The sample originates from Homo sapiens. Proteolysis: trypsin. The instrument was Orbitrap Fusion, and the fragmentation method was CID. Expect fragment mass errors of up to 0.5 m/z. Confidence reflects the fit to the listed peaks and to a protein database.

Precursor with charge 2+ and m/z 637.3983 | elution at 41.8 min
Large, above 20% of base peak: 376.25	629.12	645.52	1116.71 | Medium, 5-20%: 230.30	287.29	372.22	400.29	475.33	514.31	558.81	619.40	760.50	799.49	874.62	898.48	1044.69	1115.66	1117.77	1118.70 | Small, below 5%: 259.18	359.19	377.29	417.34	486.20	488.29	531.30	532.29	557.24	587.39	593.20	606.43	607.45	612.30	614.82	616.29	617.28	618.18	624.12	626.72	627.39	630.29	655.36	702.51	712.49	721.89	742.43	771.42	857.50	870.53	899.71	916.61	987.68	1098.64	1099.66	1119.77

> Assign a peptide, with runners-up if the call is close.
* (+229.16)-GLNDK(+42.01)VK(+229.16) - 0.99

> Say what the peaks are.
m/z 287.29: b1
m/z 376.25: y1
m/z 377.29: y1 isotope
m/z 400.29: b2
m/z 475.33: y2
m/z 514.31: b3
m/z 612.30: b4-NH3
m/z 645.52: y3
m/z 760.50: y4
m/z 799.49: b5
m/z 870.53: a6
m/z 874.62: y5
m/z 898.48: b6
m/z 987.68: y6

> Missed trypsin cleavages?
Zero missed sites.

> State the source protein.
Trifunctional enzyme subunit alpha, mitochondrial (HADHA, P40939), residues 407 to 413.

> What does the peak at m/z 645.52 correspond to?
Peak m/z 645.52 -> y3: the last 3 residues (KVK), charge 1+.